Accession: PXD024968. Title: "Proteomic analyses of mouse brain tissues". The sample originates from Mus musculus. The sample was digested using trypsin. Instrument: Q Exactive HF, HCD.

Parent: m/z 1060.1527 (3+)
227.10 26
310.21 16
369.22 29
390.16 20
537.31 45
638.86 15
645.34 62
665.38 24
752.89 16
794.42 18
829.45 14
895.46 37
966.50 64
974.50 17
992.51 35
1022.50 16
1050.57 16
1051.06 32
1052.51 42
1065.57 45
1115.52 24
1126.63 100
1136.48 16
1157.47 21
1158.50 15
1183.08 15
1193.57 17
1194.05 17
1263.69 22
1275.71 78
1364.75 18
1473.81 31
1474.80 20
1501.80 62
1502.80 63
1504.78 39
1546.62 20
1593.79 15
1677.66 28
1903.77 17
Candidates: {"VSAENEYGVGEPYEMPEPIVATEQPAPPR, carrying a sodium ion in place of a proton (+21.982 Da) at an undetermined site": 0.40}
Assignments:
227.10 26 internal-EP
310.21 16 internal-PIV
369.22 29 y3
390.16 20 internal-EPY
537.31 45 y5
638.86 15 ?
645.34 62 ?
665.38 24 y6
752.89 16 ?
794.42 18 y7
829.45 14 ?
895.46 37 y8
966.50 64 y9
974.50 17 ?
992.51 35 ?
1022.50 16 y18(2+)
1050.57 16 ?
1051.06 32 ?
1052.51 42 ?
1065.57 45 y10
1115.52 24 y20(2+)
1126.63 100 ?
1136.48 16 ?
1157.47 21 ?
1158.50 15 ?
1183.08 15 ?
1193.57 17 y22(2+)
1194.05 17 ?
1263.69 22 ?
1275.71 78 y12
1364.75 18 ?
1473.81 31 ?
1474.80 20 ?
1501.80 62 y14
1502.80 63 y14 isotope
1504.78 39 ?
1546.62 20 b14
1593.79 15 ?
1677.66 28 b15
1903.77 17 b17